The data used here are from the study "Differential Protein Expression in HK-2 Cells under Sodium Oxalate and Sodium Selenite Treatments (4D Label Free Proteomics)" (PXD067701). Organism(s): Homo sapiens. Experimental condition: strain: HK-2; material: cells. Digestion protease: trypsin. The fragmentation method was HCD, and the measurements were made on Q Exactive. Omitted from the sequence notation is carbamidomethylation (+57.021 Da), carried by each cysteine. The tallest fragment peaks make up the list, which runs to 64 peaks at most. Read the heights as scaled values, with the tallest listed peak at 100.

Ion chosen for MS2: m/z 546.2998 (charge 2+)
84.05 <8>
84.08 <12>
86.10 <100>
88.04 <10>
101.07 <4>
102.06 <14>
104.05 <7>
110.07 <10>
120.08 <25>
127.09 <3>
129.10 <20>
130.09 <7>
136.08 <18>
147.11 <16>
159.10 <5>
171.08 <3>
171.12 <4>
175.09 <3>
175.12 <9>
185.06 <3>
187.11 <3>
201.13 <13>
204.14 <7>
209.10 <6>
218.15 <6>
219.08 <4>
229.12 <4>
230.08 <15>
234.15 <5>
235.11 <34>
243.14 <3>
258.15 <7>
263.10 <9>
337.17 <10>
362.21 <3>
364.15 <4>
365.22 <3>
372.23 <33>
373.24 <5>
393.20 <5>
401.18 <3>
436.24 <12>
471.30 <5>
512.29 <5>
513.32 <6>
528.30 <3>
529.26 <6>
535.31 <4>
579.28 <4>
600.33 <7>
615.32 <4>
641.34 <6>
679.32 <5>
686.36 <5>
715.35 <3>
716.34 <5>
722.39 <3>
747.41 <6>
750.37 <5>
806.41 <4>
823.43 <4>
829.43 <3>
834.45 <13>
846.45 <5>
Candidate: SGISFEVPAGK
Probability correct: 0.99
Competing matches: nothing close
Chemical formula: C49H78N12O16; Monoisotopic mass: 1090.5659 Da; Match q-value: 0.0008; Protein: Iron-sulfur clusters transporter ABCB7, mitochondrial (ABCB7, O75027); Species: Homo sapiens; Cleavage: one end was not made by the enzyme; Order taken from the database: S1-I3, P8-A9
Annotated peaks: 84.05 is immonium E-H2O, 84.08 is immonium K-NH3, 86.10 is immonium L/I, 102.06 is immonium E, 120.08 is immonium F, 129.10 is y1-H2O, 130.09 is y1-NH3, 147.11 is y1, 187.11 is y2-NH3, 204.14 is y2, 258.15 is b3, 364.15 is int(SFE), 372.23 is y4, 471.30 is y5, 600.33 is y6, 747.41 is y7, 834.45 is y8